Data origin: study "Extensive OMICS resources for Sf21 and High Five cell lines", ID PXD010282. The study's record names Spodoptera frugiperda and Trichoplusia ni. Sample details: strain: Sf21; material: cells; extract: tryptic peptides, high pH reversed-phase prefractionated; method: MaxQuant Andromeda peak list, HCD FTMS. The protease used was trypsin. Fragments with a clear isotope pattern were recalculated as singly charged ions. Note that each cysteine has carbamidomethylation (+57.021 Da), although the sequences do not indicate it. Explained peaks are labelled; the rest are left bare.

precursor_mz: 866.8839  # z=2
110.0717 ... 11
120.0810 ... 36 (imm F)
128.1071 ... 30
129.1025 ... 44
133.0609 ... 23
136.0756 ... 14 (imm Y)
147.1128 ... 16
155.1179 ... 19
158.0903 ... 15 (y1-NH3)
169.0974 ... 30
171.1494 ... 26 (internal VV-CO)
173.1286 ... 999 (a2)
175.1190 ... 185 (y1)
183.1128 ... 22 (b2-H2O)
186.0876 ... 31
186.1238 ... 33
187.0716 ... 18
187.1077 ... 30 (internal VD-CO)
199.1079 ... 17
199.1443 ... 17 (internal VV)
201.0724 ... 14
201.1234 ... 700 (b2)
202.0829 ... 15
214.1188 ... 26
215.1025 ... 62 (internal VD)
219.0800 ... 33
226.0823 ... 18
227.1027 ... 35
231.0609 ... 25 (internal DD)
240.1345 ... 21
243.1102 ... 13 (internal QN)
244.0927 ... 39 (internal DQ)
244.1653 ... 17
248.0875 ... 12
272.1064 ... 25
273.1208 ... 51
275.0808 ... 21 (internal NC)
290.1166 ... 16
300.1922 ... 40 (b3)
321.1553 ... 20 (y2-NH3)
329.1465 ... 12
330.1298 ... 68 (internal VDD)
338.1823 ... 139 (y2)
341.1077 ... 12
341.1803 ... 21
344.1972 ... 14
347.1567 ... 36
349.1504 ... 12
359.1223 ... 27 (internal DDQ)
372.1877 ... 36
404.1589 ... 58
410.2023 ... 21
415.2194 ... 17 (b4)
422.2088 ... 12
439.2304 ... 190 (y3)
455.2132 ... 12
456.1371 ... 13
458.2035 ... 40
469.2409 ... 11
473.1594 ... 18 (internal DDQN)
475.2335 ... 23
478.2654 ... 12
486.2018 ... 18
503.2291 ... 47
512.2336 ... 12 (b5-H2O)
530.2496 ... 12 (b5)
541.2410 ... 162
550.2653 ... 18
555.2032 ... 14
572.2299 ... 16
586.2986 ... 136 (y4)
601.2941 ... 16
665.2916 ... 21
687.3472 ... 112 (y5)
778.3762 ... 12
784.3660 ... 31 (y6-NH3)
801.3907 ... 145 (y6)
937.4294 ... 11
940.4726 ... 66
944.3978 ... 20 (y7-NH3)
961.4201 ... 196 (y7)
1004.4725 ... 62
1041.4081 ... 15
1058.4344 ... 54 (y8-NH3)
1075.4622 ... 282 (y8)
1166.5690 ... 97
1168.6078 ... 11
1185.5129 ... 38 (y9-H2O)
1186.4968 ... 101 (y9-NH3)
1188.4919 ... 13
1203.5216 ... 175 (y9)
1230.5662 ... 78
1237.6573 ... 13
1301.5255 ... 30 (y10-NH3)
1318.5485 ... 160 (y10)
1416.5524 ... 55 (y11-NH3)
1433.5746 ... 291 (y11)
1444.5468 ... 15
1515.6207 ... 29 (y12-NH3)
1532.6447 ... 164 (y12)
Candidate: TVVDDQNCNTFTYR
Assignment confidence: 99%
PTMs: only the fixed ones
Precursor error: +0.6 ppm
Bond coverage: 12 of 13
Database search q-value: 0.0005
Organism: Spodoptera frugiperda